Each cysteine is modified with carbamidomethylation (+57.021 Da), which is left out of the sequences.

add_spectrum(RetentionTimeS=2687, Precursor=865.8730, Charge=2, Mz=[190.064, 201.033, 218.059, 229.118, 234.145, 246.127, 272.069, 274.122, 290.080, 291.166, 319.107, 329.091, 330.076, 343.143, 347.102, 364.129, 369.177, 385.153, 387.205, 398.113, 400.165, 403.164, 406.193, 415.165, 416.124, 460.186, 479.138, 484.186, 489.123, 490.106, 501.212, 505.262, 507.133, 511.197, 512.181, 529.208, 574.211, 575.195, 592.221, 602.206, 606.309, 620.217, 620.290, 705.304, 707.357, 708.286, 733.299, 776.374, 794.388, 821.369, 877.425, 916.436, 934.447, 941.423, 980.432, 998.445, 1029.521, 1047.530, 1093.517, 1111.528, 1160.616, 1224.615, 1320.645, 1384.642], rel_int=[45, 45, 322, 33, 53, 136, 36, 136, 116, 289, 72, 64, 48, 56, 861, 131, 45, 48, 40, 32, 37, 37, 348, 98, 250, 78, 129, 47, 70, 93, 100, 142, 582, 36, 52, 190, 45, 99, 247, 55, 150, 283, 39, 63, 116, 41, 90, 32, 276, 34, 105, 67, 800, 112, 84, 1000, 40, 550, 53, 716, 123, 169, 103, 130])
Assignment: CGECIIGM(ox)STTVDGSK (confident, 99%)
Molecular formula: C67H115N19O28S3
Theoretical neutral mass: 1729.7321 Da
Precursor mass error: -0.4 ppm
Share of listed intensity explained: 84%
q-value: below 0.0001
Source protein: EGF-like domain-containing protein (EHI_006980, A0A8U0WPN4)
Taxon: Entamoeba histolytica
Matched peaks: 190.064 -> a2; 218.059 -> b2; 234.145 -> y2; 246.127 -> int CI-CO; 272.069 -> int EC-H2O; 274.122 -> int CI; 290.080 -> int EC; 291.166 -> y3; 319.107 -> a3; 329.091 -> b3-H2O; 347.102 -> b3; 385.153 -> int ECI-H2O; 387.205 -> int CII; 403.164 -> int ECI; 406.193 -> y4; 460.186 -> int GECI; 479.138 -> a4; 489.123 -> b4-H2O; 505.262 -> y5; 507.133 -> b4; 592.221 -> a5; 602.206 -> b5-H2O; 606.309 -> y6; 620.217 -> b5; 705.304 -> a6; 707.357 -> y7; 733.299 -> b6; 776.374 -> y8-H2O; 794.388 -> y8; 877.425 -> y9-CH4SO; 934.447 -> y10-CH4SO; 941.423 -> y9; 980.432 -> y10-H2O; 998.445 -> y10; 1047.530 -> y11-CH4SO; 1093.517 -> y11-H2O; 1111.528 -> y11; 1160.616 -> y12-CH4SO; 1224.615 -> y12; 1320.645 -> y13-CH4SO; 1384.642 -> y13

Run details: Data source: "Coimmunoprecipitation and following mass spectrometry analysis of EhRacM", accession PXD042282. The sample comes from Entamoeba histolytica HM-1:IMSS. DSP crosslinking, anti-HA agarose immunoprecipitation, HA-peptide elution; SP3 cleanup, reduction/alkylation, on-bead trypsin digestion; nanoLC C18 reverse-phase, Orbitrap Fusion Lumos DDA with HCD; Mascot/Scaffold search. Sample conditions: strain: HM-1:IMSS; material: trophozoites; genotype: empty vector (pEhEx-HA mock); treatment: DSP crosslinking; medium: BIS medium; extract: anti-HA co-immunoprecipitation eluate. Proteins were subjected to digestion with trypsin. The instrument was Orbitrap Fusion Lumos.